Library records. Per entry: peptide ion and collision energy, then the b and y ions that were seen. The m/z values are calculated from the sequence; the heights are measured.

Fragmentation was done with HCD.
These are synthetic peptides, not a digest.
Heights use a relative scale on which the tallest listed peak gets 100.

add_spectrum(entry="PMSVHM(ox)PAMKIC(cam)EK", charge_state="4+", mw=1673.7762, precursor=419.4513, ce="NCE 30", mzs=[147.113, 229.101, 276.155, 276.634, 316.133, 350.151, 376.178, 404.706, 415.201, 420.868, 434.196, 436.186, 482.902, 549.270, 552.260, 562.269, 630.799, 677.365, 723.849, 808.406, 879.443, 976.495], intensities=[51, 18, 7, 100, 23, 29, 8, 8, 25, 16, 21, 75, 7, 65, 37, 20, 26, 34, 14, 36, 35, 37], ann=["y1", "b2", "y2", "b5²⁺", "b3", "b6²⁺", "b10³⁺", "y6²⁺", "b4", "y10³⁺", "b8²⁺", "y3", "y12³⁺", "y4", "b5", "y9²⁺", "y10²⁺", "y5", "y12²⁺", "y6", "y7", "y8"])

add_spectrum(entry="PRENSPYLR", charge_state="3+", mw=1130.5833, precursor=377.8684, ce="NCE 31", mzs=[144.605, 175.119, 192.106, 249.127, 254.161, 274.663, 288.203, 292.643, 341.169, 383.204, 451.266, 479.243, 497.247, 517.773, 548.319, 584.279, 635.351], intensities=[1, 32, 2, 17, 14, 43, 42, 12, 3, 10, 93, 2, 63, 7, 100, 32, 5], ann=["y2²⁺", "y1", "b3²⁺", "b4²⁺", "b2", "y4²⁺", "y2", "b5²⁺", "b6²⁺", "b3", "y3", "b8²⁺", "b4", "y8²⁺", "y4", "b5", "y5"])

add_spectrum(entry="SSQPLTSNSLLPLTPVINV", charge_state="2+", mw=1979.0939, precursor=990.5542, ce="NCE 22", mzs=[232.129, 303.130, 345.213, 400.183, 513.267, 541.334, 614.314, 642.382, 701.346, 815.389, 852.519, 902.421, 965.603, 1015.505, 1128.589, 1165.719, 1279.762, 1338.726, 1366.794, 1439.774, 1467.842, 1635.895, 1677.979], intensities=[14, 11, 18, 10, 30, 34, 33, 8, 13, 11, 86, 7, 10, 23, 100, 6, 7, 7, 12, 10, 14, 5, 14], ann=["y2", "b3", "y3", "b4", "b5", "y5", "b6", "y6", "b7", "b8", "y8", "b9", "y9", "b10", "b11", "y11", "y12", "b13", "y13", "b14", "y14", "b16", "y16"])

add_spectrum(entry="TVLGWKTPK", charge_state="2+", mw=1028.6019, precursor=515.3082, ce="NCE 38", mzs=[147.113, 201.123, 244.166, 345.213, 371.229, 415.250, 473.308, 659.388, 716.409, 786.451, 829.493], intensities=[100, 98, 57, 38, 8, 17, 7, 13, 53, 6, 50], ann=["y1", "b2", "y2", "y3", "b4", "y7²⁺", "y4", "y5", "y6", "b7", "y7"])

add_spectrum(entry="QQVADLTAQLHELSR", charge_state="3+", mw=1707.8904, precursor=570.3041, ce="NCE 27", mzs=[175.119, 257.124, 262.151, 321.172, 356.193, 375.235, 377.714, 441.743, 477.262, 504.278, 527.786, 584.328, 641.337, 641.841, 677.360, 726.894, 754.421, 790.923, 882.479, 953.516, 955.484, 1054.564], intensities=[2, 10, 3, 6, 3, 4, 3, 3, 14, 9, 30, 33, 22, 60, 100, 47, 12, 2, 8, 6, 1, 5], ann=["y1", "b2", "y2", "y5²⁺", "b3", "y3", "y6²⁺", "y7²⁺", "y8²⁺", "y4", "y9²⁺", "y10²⁺", "y5", "y11²⁺", "y12²⁺", "y13²⁺", "y6", "y14²⁺", "y7", "y8", "b9", "y9"])

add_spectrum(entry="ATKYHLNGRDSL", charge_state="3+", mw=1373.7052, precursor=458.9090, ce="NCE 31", mzs=[110.071, 132.102, 173.092, 219.134, 301.158, 387.709, 414.722, 456.238, 464.250, 537.770, 547.283, 601.309, 601.817, 652.341, 661.326, 774.410, 911.469, 1074.533], intensities=[8, 16, 15, 5, 5, 2, 2, 52, 3, 51, 31, 22, 80, 62, 100, 67, 34, 18], ann=["immonium H", "y1", "b2", "y2", "b5²⁺", "y7²⁺", "b7²⁺", "y8²⁺", "b4", "y9²⁺", "y5", "b5", "y10²⁺", "y11²⁺", "y6", "y7", "y8", "y9"])